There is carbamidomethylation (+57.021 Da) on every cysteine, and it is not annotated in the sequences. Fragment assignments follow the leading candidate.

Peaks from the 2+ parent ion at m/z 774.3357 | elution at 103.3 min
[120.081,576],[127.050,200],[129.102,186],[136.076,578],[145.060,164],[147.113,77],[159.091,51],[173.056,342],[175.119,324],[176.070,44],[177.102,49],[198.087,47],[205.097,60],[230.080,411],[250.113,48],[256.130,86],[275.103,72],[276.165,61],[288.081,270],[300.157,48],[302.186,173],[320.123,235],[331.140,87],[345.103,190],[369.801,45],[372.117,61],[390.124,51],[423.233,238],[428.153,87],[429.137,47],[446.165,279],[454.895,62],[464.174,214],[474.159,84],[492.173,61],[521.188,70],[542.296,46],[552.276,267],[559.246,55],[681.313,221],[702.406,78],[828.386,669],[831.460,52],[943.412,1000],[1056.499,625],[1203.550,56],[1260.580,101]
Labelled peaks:
175.119	y1 +R
276.165	y2 +T
423.233	y3 +F
552.276	y4 +E
681.313	y5 +E
828.386	y6 +F
943.412	y7 +D
1056.499	y8 +I
1203.550	y9 +F
1260.580	y10 +G
173.056	b2 +N(+0.98)G
288.081	b3 +D
345.103	b4 +G
492.173	b5 +F
474.159	b5-H2O
145.060	a2
464.174	a5
177.102	GF-CO internal
205.097	GF internal
320.123	DGF internal
521.188	DFEE internal
120.081	immonium F
First choice: N(+0.98)GDGFIDFEEFTR (98%)
Bond coverage: 11 of 12

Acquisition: Source species: Phaeodactylum tricornutum. Sample details: strain: Pt1 CCMP2561; material: cells; time: 7 days. Proteins were subjected to digestion with trypsin. For these measurements the instrument was Q Exactive HF and fragmentation was done by HCD.